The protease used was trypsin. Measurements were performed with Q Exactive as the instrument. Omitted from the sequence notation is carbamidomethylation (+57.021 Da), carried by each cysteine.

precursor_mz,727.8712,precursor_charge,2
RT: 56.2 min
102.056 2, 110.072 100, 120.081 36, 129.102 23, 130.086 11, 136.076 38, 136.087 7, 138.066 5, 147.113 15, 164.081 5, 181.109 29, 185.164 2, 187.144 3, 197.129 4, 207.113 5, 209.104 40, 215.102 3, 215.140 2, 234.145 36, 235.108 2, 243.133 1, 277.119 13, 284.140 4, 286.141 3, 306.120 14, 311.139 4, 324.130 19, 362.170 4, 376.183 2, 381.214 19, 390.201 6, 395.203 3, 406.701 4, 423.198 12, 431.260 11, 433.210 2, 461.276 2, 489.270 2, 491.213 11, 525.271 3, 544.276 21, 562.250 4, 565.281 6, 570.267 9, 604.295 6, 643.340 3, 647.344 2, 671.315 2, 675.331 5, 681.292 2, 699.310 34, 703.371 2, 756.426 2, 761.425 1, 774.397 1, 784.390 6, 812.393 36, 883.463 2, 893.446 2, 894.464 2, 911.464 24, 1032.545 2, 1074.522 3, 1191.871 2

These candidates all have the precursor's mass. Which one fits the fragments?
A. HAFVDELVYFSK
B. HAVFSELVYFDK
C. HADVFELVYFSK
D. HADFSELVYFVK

The answer is HADVFELVYFSK, option C.

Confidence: near certain
Annotation: y1+ = 147.11, y2+ = 234.15, y3+ = 381.21, y4+ = 544.28, y5+ = 643.34, y6+ = 756.43, y8+ = 1032.55, b2+ = 209.10, b3+ = 324.13, b4+ = 423.20, b5+ = 570.27, b6+ = 699.31, b7+ = 812.39, b7++ = 406.70, b8+ = 911.46, b9+ = 1074.52, y1-H2O+ = 129.10, y1-NH3+ = 130.09, b3-H2O+ = 306.12, b8-H2O+ = 893.45, a2+ = 181.11, a4+ = 395.20, a6+ = 671.32, a8+ = 883.46, int FS-CO = 207.11, int DV = 215.10, int EL-CO = 215.14, int FS = 235.11, int EL = 243.13, int FE = 277.12, int ADV = 286.14, int YF = 311.14, int DVF = 362.17, int FEL = 390.20, int ADVF = 433.21, int VFEL = 489.27, int DVFE = 491.21, immonium E = 102.06, immonium H = 110.07, immonium F = 120.08, immonium Y = 136.08